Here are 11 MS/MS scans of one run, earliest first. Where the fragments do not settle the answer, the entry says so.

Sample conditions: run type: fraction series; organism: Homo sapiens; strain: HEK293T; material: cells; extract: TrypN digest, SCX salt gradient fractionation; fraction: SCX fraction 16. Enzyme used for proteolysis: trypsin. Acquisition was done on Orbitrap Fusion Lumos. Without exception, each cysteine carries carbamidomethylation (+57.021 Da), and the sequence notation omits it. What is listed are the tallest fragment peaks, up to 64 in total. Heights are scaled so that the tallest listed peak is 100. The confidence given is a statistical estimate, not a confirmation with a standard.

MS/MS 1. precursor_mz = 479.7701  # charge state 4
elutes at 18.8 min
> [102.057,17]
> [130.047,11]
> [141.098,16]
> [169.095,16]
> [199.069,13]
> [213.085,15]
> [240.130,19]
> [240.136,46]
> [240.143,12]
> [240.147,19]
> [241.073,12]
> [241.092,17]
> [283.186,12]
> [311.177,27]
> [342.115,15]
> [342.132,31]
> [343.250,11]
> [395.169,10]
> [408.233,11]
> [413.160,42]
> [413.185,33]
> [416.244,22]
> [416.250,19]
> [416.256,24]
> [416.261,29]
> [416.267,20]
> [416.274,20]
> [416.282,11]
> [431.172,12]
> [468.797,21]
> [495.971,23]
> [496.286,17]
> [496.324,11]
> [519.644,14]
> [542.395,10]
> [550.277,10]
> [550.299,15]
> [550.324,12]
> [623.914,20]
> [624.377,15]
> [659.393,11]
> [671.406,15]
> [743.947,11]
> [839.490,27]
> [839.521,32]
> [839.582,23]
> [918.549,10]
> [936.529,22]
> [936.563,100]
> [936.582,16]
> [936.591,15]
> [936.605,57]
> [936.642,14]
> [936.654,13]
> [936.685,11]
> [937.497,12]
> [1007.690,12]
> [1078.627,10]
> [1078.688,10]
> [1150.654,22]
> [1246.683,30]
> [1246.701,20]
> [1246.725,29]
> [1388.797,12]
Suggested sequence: [Acetyl]-SETAPAAPAAAPPAEKAPVK - 0.99
Identified fragments: y(6) = 671.406 | y(8) = 839.490 | y(9) = 936.563 | y(9)++ = 468.797 | y(11) = 1078.627 | y(13) = 1246.725 | y(13)+++ = 416.244 | y(14)++ = 659.393 | y(15) = 1388.797 | y(16)+++ = 495.971 | y(17)+++ = 519.644 | b(1) = 130.047 | b(4) = 431.172 | y(9)-H2O = 918.549 | b(2)-H2O = 241.073 | b(3)-H2O = 342.132 | b(4)-H2O = 413.160 | a(1) = 102.057 | APA internal = 240.136 | APAA internal = 311.177 | PAAPA internal = 408.233

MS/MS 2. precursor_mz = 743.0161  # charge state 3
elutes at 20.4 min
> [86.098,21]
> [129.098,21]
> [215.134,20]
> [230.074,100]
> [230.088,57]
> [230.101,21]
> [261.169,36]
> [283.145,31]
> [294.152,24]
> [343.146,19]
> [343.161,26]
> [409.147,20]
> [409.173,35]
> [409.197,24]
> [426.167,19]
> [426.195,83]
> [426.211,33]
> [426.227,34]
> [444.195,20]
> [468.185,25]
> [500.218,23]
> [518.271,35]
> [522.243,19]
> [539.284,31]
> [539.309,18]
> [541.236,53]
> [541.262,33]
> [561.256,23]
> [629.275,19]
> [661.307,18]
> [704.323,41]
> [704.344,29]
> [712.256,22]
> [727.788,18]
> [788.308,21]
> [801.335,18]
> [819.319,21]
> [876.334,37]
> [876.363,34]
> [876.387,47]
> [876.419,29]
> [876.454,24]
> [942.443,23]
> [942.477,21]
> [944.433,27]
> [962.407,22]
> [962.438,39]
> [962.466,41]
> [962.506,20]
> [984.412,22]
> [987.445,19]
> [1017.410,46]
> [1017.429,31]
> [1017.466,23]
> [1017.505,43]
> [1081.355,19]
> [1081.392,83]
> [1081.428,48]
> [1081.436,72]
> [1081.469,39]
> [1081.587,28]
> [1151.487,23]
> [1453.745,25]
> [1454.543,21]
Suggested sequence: VSGSATGTVSDLAPGQSGMDDM[Oxidation]K - 0.90
Identified fragments: y(2) = 294.152 | y(3) = 409.173 | y(6) = 712.256 | y(9) = 984.412 | y(10) = 1081.428 | y(10)++ = 541.236 | b(8) = 661.307 | b(11) = 962.438 | y(1)-H2O = 129.098 | y(10)-CH4SO = 1017.429 | b(11)-H2O = 944.433 | immonium L/I = 86.098

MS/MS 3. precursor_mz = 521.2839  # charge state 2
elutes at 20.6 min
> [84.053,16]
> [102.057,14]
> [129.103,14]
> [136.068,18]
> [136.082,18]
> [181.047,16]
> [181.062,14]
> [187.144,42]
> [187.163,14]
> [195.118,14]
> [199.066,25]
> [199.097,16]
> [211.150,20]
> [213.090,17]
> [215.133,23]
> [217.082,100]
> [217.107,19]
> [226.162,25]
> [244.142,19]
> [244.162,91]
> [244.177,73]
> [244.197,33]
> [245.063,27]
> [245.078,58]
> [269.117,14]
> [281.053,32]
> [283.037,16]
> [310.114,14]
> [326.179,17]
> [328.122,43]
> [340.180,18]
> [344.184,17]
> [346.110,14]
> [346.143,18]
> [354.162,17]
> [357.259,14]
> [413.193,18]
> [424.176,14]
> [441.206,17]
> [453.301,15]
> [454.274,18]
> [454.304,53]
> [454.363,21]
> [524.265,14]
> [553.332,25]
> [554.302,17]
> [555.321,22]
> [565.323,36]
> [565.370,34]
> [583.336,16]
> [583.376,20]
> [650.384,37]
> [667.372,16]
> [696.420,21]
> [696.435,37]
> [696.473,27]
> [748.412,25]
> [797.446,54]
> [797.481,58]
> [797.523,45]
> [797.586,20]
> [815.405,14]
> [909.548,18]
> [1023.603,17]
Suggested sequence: DETLEPLPK - 0.99
Identified fragments: y(2) = 244.162 | y(3) = 357.259 | y(4) = 454.304 | y(6) = 696.435 | y(7) = 797.481 | b(2) = 245.078 | y(1)-H2O = 129.103 | b(3)-H2O = 328.122 | b(4)-H2O = 441.206 | a(2) = 217.082 | ETL-H2O internal = 326.179 | ETL internal = 344.184 | immonium E = 102.057

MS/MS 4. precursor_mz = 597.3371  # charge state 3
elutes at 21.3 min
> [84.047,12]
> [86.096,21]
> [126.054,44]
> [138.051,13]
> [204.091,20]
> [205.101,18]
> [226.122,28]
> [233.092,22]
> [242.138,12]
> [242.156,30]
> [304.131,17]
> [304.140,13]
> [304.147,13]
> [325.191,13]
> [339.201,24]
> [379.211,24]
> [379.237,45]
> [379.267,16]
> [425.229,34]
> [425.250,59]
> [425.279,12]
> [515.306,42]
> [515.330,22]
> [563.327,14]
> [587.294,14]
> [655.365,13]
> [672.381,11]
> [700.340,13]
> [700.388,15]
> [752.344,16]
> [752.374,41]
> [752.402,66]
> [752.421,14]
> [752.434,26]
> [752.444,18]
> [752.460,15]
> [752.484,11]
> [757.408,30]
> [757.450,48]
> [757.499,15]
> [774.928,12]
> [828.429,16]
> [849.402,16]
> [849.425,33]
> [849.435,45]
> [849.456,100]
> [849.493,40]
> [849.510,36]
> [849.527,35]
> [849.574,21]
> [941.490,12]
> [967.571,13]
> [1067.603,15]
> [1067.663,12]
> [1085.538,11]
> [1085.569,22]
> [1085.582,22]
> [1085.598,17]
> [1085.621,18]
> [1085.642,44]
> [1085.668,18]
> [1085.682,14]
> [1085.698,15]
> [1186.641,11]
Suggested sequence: LQPQITM[Oxidation]IPPSAQPPR - 0.90
Identified fragments: y(6) = 655.365 | y(7) = 752.402 | y(8) = 849.456 | y(8)++ = 425.229 | y(14)++ = 774.928 | b(2) = 242.156 | b(3) = 339.201 | b(7) = 828.429 | b(8) = 941.490 | b(5)-NH3 = 563.327 | PQITM[Oxidation] internal = 587.294 | immonium Q-NH3 = 84.047 | immonium L/I = 86.096

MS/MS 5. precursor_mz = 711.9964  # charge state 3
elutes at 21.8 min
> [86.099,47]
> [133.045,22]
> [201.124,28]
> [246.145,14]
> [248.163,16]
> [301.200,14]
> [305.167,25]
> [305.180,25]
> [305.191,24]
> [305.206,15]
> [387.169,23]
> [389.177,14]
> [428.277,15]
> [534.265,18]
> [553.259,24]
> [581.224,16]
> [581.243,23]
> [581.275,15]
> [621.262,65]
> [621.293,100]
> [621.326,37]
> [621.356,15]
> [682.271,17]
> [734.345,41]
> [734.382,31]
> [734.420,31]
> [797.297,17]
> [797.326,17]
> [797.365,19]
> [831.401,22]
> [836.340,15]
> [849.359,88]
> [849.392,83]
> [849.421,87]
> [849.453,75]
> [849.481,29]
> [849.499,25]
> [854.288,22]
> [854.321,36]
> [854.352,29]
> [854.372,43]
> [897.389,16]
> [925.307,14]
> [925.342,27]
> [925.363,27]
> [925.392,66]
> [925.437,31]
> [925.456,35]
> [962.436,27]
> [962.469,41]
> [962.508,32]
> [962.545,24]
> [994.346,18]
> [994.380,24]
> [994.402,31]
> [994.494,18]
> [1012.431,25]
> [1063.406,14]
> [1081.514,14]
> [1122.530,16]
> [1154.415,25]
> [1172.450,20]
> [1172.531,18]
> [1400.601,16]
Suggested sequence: [Gln->pyro-Glu]-QFQGHTDGASCIDISNDGTK - 0.99
Identified fragments: y(2) = 248.163 | y(3) = 305.180 | y(5) = 534.265 | y(6) = 621.293 | y(7) = 734.382 | y(8) = 849.392 | y(9) = 962.469 | y(10) = 1122.530 | b(3) = 387.169 | b(5) = 581.243 | b(6) = 682.271 | b(7) = 797.326 | b(8) = 854.352 | b(9) = 925.392 | b(10) = 1012.431 | b(11) = 1172.450 | b(13) = 1400.601 | b(19)++ = 994.402 | y(8)-H2O = 831.401 | y(10)-NH3++ = 553.259 | b(8)-H2O = 836.340 | b(11)-H2O = 1154.415 | b(16)-NH3++ = 849.359 | a(9) = 897.389 | IS internal = 201.124 | immonium L/I = 86.099 | immonium C(cam) = 133.045

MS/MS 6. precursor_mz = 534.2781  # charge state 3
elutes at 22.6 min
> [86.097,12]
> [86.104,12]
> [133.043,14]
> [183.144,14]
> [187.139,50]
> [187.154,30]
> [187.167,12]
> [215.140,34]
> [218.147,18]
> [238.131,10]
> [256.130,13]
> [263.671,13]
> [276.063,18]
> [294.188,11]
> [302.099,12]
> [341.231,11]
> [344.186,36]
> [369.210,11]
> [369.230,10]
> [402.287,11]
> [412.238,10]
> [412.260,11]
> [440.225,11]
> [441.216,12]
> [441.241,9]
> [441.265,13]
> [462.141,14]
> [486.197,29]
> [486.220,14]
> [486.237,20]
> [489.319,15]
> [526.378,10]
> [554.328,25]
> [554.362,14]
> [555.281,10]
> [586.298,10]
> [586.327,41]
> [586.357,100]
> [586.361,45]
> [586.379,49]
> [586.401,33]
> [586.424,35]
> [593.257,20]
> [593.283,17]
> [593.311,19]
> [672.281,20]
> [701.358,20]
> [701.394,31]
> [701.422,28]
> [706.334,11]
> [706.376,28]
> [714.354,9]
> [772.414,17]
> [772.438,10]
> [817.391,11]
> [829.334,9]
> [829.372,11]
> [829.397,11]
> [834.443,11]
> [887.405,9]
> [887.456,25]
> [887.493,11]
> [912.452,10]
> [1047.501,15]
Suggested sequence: TLEPICDADPSALAK - 0.99
Identified fragments: y(2) = 218.147 | y(4) = 402.287 | y(5) = 489.319 | y(6) = 586.357 | y(7) = 701.394 | y(8) = 772.414 | y(9) = 887.456 | y(10) = 1047.501 | b(2) = 215.140 | b(3) = 344.186 | b(4) = 441.241 | b(5) = 554.328 | b(6) = 714.354 | b(7) = 829.372 | a(2) = 187.139 | PSA internal = 256.130 | DAD internal = 302.099 | CDAD internal = 462.141 | PICDAD internal = 672.281 | immonium L/I = 86.097 | immonium C(cam) = 133.043

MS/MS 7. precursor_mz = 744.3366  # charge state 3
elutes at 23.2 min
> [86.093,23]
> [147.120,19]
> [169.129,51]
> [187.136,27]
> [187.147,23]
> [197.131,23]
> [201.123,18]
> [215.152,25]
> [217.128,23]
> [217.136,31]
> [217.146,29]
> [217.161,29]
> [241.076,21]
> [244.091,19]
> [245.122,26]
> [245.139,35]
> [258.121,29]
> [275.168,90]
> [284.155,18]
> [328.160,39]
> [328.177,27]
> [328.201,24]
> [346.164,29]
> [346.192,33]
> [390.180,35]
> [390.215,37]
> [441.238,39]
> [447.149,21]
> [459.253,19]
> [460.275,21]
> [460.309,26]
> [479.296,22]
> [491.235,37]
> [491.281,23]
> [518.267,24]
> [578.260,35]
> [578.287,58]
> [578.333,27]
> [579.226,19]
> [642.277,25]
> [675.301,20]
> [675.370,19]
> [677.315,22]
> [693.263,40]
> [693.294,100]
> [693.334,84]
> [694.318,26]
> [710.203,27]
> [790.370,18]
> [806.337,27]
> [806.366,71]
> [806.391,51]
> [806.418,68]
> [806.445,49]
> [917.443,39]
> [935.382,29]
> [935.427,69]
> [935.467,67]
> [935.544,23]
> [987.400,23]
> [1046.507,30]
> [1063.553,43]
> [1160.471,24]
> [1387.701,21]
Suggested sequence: LMTIMDSM[Oxidation]NDQELDSTDGAK - 0.55; else LMTIM[Oxidation]DSMNDQELDSTDGAK - 0.35
Identified fragments for the leading candidate: y(3) = 275.168 | y(5) = 491.235 | y(6) = 578.287 | y(7) = 693.294 | y(8) = 806.391 | y(9) = 935.427 | b(2) = 245.139 | b(3) = 346.192 | b(4) = 459.253 | y(2)-NH3 = 201.123 | y(7)-H2O = 675.301 | y(9)-H2O = 917.443 | y(11)-H2O = 1160.471 | b(3)-H2O = 328.177 | b(4)-H2O = 441.238 | a(1) = 86.093 | a(2) = 217.136 | DGA internal = 244.091

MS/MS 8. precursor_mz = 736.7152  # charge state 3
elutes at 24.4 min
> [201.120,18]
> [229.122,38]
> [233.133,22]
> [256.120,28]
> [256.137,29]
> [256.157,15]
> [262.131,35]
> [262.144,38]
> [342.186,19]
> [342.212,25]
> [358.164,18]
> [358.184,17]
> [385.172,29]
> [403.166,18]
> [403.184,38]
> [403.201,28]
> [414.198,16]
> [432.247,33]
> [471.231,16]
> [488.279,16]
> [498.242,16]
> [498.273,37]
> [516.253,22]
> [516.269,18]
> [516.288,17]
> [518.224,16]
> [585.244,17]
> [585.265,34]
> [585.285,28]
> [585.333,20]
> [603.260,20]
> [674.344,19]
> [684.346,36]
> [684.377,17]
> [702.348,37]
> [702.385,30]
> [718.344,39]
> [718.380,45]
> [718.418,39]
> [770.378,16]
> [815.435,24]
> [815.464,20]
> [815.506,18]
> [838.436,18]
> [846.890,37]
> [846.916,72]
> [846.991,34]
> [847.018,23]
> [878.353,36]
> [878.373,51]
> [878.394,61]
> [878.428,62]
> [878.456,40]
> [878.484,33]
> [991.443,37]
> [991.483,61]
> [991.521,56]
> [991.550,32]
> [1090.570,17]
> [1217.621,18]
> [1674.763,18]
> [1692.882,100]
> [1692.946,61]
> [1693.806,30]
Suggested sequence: SSVELPPYSGTVLCGTQAVDK - 0.90
Identified fragments: y(2) = 262.144 | y(4) = 432.247 | y(7) = 718.380 | y(8) = 878.394 | y(9) = 991.483 | y(10) = 1090.570 | y(16) = 1692.882 | y(16)++ = 846.916 | b(4) = 403.184 | b(5) = 516.269 | b(12) = 1217.621 | y(16)-H2O = 1674.763 | y(16)-NH3++ = 838.436 | b(3)-H2O = 256.137 | b(4)-H2O = 385.172 | b(5)-H2O = 498.242 | a(5) = 488.279 | PPY internal = 358.184 | QAVD internal = 414.198

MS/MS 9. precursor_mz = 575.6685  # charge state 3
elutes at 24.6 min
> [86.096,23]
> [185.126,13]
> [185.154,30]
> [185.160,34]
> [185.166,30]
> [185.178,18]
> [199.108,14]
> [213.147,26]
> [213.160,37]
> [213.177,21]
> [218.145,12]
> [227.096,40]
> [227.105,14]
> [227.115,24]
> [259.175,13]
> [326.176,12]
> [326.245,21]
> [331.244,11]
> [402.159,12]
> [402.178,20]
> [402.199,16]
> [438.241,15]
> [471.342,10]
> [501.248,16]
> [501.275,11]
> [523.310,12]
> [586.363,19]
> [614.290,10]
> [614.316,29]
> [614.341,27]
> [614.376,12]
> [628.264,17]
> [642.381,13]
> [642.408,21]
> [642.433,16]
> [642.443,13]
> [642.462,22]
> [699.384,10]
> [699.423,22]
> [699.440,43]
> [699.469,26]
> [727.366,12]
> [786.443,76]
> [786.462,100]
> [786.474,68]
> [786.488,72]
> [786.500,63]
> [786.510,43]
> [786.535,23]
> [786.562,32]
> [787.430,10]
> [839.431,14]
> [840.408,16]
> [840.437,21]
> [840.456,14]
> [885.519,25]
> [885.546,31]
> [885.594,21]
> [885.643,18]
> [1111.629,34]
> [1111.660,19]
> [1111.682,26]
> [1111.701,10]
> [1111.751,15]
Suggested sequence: IVLAGCPEVSGPTLLAK - 0.99
Identified fragments: y(2) = 218.145 | y(3) = 331.244 | y(6) = 642.408 | y(7) = 699.440 | y(8) = 786.474 | y(9) = 885.546 | y(11) = 1111.629 | b(2) = 213.160 | b(3) = 326.245 | b(6) = 614.341 | b(8) = 840.437 | a(2) = 185.166 | PEV internal = 326.176 | LAGC internal = 402.178 | immonium L/I = 86.096

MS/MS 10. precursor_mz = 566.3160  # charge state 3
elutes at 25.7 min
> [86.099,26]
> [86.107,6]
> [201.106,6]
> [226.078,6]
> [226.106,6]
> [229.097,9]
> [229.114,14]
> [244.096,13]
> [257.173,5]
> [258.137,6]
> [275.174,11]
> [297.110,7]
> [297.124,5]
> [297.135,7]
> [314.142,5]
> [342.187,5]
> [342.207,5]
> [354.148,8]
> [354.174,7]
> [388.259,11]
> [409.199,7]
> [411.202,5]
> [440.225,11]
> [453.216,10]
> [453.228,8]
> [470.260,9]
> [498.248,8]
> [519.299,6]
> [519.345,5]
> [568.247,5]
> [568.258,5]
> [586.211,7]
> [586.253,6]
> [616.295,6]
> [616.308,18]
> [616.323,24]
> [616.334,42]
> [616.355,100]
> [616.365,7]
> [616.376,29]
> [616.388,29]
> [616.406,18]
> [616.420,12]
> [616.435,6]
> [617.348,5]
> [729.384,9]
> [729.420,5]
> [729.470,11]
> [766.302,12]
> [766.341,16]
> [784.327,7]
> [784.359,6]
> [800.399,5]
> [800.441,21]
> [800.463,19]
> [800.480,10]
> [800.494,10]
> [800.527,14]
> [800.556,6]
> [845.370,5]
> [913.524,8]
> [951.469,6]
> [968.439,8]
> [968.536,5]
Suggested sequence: ENAGVDPTLAIPMIQK - 0.99
Identified fragments: y(2) = 275.174 | y(3) = 388.259 | y(4) = 519.299 | y(5) = 616.355 | y(6) = 729.420 | y(7) = 800.463 | b(2) = 244.096 | b(6) = 586.253 | b(8) = 784.359 | b(2)-H2O = 226.078 | b(3)-H2O = 297.124 | b(4)-H2O = 354.148 | b(5)-H2O = 453.216 | b(6)-H2O = 568.247 | b(8)-H2O = 766.341 | b(10)-NH3 = 951.469 | DPT internal = 314.142 | IPM internal = 342.187 | immonium L/I = 86.099

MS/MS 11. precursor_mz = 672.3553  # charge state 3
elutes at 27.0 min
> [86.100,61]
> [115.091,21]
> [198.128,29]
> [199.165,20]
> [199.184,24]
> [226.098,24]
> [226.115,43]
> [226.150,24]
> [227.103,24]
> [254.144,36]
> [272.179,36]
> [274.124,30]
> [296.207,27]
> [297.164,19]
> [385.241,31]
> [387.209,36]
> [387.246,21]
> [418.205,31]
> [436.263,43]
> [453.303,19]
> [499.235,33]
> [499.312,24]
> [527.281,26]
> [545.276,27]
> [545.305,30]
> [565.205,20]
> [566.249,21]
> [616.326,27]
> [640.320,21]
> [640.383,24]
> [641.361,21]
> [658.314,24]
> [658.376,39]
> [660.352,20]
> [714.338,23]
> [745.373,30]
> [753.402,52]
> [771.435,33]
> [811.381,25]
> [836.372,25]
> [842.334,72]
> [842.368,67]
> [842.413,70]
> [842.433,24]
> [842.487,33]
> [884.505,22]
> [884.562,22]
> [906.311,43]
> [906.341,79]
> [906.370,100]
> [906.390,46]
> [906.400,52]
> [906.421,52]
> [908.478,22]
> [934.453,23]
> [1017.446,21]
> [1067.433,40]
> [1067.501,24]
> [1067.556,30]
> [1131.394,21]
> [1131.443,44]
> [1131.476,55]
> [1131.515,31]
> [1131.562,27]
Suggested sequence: LLSALCILPQPEDM[Oxidation]NER - 0.90
Identified fragments: y(3) = 418.205 | y(7) = 906.370 | y(9) = 1131.476 | y(9)++ = 566.249 | b(4) = 385.241 | b(6) = 658.376 | b(7) = 771.435 | b(8) = 884.505 | y(4)-H2O++ = 274.124 | y(7)-CH4SO = 842.368 | y(14)-H2O++ = 842.413 | b(3)-H2O = 296.207 | a(2) = 199.184 | LCI internal = 387.209 | LPQP internal = 436.263